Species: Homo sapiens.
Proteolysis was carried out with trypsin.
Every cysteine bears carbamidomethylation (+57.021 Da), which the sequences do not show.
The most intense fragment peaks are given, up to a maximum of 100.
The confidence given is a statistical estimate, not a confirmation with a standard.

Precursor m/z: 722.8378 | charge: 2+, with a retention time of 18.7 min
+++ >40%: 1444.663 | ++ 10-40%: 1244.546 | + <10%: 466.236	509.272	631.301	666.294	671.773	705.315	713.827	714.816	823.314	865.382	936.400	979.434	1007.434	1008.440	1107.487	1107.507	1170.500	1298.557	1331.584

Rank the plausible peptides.
ISHQNY(ph)IAYQK [near certain]

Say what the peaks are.
466.24 is b4, 509.27 is y4, 666.29 is y10²⁺, 713.83 is p-H2O²⁺, 823.31 is b6, 865.38 is y6, 936.40 is b7, 979.43 is y7, 1007.43 is b8, 1008.44 is b8 isotope, 1107.49 is y8, 1170.50 is b9, 1244.55 is y9, 1298.56 is b10, 1331.58 is y10, 1444.66 is p

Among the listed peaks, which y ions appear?
y4, y6, y7, y8, y9 and y10.

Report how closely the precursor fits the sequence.
The calculated m/z comes out at 722.8347, for an error of +4.3 ppm.